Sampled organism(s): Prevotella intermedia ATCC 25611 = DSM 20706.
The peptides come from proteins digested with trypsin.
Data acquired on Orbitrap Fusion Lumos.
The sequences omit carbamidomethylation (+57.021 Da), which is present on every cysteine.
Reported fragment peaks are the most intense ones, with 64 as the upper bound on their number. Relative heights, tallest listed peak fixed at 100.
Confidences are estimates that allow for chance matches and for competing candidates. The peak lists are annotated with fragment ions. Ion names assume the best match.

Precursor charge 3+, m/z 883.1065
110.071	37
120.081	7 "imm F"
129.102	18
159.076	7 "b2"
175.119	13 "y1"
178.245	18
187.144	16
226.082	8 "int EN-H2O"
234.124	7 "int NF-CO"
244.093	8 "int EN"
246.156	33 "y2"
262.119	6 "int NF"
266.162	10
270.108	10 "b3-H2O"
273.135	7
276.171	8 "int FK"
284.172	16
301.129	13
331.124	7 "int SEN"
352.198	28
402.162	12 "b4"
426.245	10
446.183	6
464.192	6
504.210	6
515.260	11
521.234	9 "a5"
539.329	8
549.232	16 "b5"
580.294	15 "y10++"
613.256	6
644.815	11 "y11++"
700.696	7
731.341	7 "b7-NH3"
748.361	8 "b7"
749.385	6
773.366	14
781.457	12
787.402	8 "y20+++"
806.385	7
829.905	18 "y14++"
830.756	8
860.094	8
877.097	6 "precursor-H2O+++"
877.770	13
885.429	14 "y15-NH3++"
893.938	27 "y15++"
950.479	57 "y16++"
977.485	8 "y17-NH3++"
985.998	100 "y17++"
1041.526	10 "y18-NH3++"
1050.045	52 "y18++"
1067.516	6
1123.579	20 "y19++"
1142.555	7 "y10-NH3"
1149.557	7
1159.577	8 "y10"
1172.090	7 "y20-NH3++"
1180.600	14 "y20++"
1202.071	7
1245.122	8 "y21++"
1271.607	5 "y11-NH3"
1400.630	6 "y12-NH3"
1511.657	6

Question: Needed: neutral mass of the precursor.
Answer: Taking the proton mass 1.00728 off the m/z and then multiplying by 3 gives 2646.298 Da.

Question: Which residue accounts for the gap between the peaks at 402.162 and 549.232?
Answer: Observed 147.070, residue mass 147.068, matched to phenylalanine (F).

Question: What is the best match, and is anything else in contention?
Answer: ASENFKALQIQEEGTENRINEAR
Confidence: 0.99
Likely also present: TIHYYHSFFNEADNKEIIAAHK [z=3] - 284.172: y2; 352.198: b3; 426.245: y4; 515.260: b4; 539.329: y5; 781.457: y7